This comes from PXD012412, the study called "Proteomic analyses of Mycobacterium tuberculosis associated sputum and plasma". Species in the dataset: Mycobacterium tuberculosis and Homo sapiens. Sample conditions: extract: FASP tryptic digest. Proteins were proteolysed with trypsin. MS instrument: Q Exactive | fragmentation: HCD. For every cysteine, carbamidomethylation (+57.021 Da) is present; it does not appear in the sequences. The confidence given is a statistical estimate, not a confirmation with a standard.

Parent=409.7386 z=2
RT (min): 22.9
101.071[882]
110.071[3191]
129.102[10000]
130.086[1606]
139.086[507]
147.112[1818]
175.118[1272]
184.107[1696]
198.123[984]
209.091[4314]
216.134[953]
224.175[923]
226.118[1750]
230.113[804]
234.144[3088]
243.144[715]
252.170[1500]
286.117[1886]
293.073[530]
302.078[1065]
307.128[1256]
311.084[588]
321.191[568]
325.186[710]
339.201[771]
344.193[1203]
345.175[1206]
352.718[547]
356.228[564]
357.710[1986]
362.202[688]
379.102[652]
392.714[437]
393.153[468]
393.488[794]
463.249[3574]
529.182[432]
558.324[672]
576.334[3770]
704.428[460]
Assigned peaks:
147.112 → y(1) +K
234.144 → y(2) +S
362.202 → y(3) +Q
463.249 → y(4) +T
576.334 → y(5) +L
704.428 → y(6) +K
352.718 → y(6)^2
243.144 → b(2) +NK
356.228 → b(3) +L
129.102 → y(1)-H2O
130.086 → y(1)-NH3
216.134 → y(2)-H2O
344.193 → y(3)-H2O
345.175 → y(3)-NH3
558.324 → y(5)-H2O
226.118 → b(2)-NH3
339.201 → b(3)-NH3
101.071 → imm(Q)
Proposed peptide: NKLTQSK
Reliability: firm
Formula: C34H63N11O12
Theoretical neutral mass: 817.4658 Da
Mass error: -3.8 ppm
Intensity explained: 56%
Bonds covered: 6 of 6
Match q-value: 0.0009
Measured neutral mass: 817.463 Da
Stretches of unproven order: none